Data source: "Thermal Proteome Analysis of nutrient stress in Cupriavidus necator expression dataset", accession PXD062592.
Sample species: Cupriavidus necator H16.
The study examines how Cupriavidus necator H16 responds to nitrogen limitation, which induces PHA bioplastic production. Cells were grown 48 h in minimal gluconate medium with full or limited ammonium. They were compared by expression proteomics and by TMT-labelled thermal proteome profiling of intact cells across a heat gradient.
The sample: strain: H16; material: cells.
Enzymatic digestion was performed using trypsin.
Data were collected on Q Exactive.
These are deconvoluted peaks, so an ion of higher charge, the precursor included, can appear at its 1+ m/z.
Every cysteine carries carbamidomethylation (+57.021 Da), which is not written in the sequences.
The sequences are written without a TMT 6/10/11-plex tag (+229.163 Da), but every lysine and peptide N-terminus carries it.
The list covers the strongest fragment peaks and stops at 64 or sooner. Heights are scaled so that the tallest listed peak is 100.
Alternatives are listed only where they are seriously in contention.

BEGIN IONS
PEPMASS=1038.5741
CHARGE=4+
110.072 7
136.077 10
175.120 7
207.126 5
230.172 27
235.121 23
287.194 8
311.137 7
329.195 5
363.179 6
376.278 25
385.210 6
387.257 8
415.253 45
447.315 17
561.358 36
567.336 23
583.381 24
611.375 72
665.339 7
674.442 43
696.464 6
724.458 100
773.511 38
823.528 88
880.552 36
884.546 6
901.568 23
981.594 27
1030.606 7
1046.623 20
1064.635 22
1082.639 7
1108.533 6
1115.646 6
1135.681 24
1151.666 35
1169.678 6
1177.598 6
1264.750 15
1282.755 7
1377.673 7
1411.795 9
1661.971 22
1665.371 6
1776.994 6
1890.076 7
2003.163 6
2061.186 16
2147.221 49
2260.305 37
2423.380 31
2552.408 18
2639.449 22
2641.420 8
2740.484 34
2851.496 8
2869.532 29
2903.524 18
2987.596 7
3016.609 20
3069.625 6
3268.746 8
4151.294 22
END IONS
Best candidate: GQPVLVGTTSIETSEYLSGLLDREQLPHQVLNAK
Est. probability: 99%
Other contenders: none
Mods: only the fixed ones
Theoretical neutral mass: 4150.2680 Da
Error: -0.2 ppm
Intensity explained: 89%
Backbone bonds with an ion: 29 of 33
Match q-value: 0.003
From protein: Protein translocase subunit SecA (secA, Q0K6N3)
Neutral mass: 4150.267 Da
Labelled peaks: 110.072: imm H, 136.077: imm Y, 207.126: int(PH-CO), 230.172: intact tag, 235.121: int(PH), 287.194: b1, 363.179: int(PHQ), 376.278: y1, 387.257: y5 2+, 415.253: b2, 447.315: y2, 561.358: y3, 583.381: a4, 611.375: b4, 674.442: y4, 696.464: a5, 724.458: b5, 773.511: y5, 823.528: b6, 880.552: b7, 884.546: y6-NH3, 901.568: y6, 981.594: b8, 1030.606: y16 2+, 1064.635: b9-H2O, 1082.639: b9, 1135.681: y8, 1151.666: b10-H2O, 1169.678: b10, 1264.750: b11-H2O, 1282.755: b11, 1411.795: b12, 1661.971: y12, 1776.994: y13, 1890.076: y14, 2003.163: y15, 2147.221: y17, 2260.305: y18, 2423.380: y19, 2552.408: y20, 2639.449: y21, 2740.484: y22, 2851.496: y23-H2O, 2869.532: y23, 2903.524: b25, 3016.609: b26, 3069.625: y25, 4151.294: precursor